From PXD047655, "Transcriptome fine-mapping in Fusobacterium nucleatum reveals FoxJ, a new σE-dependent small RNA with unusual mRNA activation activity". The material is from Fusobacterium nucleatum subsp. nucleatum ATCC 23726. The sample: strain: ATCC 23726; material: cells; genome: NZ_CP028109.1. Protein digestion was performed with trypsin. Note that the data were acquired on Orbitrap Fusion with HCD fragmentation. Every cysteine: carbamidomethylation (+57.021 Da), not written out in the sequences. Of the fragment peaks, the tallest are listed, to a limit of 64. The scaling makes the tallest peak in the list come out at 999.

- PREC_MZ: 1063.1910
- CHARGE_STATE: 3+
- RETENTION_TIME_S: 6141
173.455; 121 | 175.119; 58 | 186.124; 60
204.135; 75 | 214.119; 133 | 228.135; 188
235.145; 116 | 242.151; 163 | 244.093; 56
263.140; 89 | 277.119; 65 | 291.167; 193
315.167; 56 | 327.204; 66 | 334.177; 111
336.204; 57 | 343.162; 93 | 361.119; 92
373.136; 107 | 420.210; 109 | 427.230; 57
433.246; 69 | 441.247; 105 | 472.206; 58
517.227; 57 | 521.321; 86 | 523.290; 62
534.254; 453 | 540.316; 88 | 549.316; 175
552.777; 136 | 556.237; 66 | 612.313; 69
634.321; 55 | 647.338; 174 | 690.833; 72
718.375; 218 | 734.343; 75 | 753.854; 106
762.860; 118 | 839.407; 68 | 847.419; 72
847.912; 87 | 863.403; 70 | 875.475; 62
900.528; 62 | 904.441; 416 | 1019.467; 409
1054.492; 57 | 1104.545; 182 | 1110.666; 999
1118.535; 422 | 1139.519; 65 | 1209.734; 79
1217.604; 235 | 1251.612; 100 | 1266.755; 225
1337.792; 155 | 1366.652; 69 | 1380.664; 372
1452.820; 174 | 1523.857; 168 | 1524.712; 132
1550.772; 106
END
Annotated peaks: y2 (204.135), y3 (291.167), y4 (420.210), y5 (534.254), y6 (647.338), y7 (718.375), y8 (847.419), y9 (904.441), y10 (1019.467), y11 (1118.535), y12 (1217.604), y15 (1550.772), b2 (242.151), b5 (549.316), b8 (875.475), b10 (1104.545), b10(2+) (552.777), b11 (1251.612), b12 (1380.664), b12(2+) (690.833), b13(2+) (734.343), b14 (1524.712), b14(2+) (762.860), b16(2+) (847.912), y2-18 (186.124), y5-17 (517.227), y6-18(2+) (315.167), b14-18(2+) (753.854), a5 (521.321), internal IN (228.135), internal YV-28 (235.145), internal NE (244.093), internal YV (263.140), internal FE (277.119), internal GIY (334.177), internal DGEA (373.136), internal GIYV (433.246), internal PTQND (556.237)
Ranked matches:
1. IQLGHPTQNDFESGIGIYVVDGEAINESGK | 99%
PTMs: none
Calculated monoisotopic mass: 3186.5469 Da
Error: +1.3 ppm
Intensity explained: 64%
Cleavages seen: 21 of 29
From protein: Outer membrane autotransporter barrel domain protein (HMPREF0397_1639, D5REK4)